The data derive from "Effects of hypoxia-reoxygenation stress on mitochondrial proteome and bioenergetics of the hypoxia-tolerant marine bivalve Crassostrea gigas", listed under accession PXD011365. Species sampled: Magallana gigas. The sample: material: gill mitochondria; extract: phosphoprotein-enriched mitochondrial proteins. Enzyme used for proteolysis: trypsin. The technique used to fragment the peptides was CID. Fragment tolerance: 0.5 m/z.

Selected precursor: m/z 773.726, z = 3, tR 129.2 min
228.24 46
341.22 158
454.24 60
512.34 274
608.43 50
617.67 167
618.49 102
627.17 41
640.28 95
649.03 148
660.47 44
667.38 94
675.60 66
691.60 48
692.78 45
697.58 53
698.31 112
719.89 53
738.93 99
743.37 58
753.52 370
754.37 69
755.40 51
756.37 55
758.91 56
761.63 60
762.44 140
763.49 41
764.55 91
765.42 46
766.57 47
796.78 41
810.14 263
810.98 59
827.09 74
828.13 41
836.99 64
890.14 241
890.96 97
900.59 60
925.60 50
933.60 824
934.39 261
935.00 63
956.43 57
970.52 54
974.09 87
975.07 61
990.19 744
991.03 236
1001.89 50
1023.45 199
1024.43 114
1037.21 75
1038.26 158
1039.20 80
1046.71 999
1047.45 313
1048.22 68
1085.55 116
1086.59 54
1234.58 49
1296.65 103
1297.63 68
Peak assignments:
ion	m/z
y5	667.38
y8 +PC(cam)V	1023.45
y8^2	512.34
y10 +PN	1234.58
y10^2	617.67
y12^2 +RD	753.52
y13^2 +I	810.14
y14^2 +C(cam)	890.14
y15^2 +S	933.60
y16^2 +L	990.19
y17^2 +L	1046.71
y17^3	698.31
b2 +(cam)-GL	228.24
b3 +L	341.22
b4 +L	454.24
b8	970.52
b9 +D	1085.55
b11 +PN	1296.65
b11^2	649.03
b12^2 +P	697.58
b14^2 +C(cam)V	827.09
b15^2 +F	900.59
b16^2 +F	974.09
b11-NH3^2 or b11-H2O^2	640.28
b17^2 or y17-NH3^2	1038.26
y8 isotope	1024.43
b9 isotope	1086.59
b11 isotope	1297.63
Best hit: (cam)-GLLLSC(cam)IRDPNPC(cam)VFFEPK
ID confidence: moderate, 65%
Measured neutral mass: 2318.156 Da